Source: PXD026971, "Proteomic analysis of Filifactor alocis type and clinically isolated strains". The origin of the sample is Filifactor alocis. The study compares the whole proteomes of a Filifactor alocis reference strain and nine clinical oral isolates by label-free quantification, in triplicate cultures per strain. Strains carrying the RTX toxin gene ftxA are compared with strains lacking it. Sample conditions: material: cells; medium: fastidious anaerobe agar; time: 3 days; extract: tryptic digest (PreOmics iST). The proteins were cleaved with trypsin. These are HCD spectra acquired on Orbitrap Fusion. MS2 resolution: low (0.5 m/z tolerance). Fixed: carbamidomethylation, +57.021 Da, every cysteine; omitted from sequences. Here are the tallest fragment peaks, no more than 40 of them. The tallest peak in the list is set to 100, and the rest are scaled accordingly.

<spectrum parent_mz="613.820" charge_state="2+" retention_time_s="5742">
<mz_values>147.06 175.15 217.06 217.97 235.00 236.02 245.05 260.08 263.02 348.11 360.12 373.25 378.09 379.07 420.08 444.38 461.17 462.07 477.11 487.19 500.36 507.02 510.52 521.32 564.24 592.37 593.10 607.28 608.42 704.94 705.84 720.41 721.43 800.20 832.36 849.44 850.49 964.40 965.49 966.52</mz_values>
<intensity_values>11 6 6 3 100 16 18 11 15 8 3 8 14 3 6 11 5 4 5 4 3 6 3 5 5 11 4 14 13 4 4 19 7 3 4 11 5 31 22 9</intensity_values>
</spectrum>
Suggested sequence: DFDEIYAIIK
Certainty: 99%
Modified residues: none
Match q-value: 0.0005
Source protein: ParB-like N-terminal domain-containing protein (HMPREF0389_01217, D6GSY0)
Location: 121-130
Fragment assignments: a(2) at 235.00, y(8) at 964.40, y(8)+i at 965.49, y(6) at 720.41, b(2)-H2O at 245.05, b(2) at 263.02, y(5) at 607.28, b(3) at 378.09, y(7) at 849.44, y(4) at 444.38, y(1) at 147.06, y(2) at 260.08, y(3) at 373.25, y(6)+i at 721.43, b(4) at 507.02, y(7)+i at 850.49, y(7)-NH3 at 832.36, b(3)+i at 379.07, b(3)-H2O at 360.12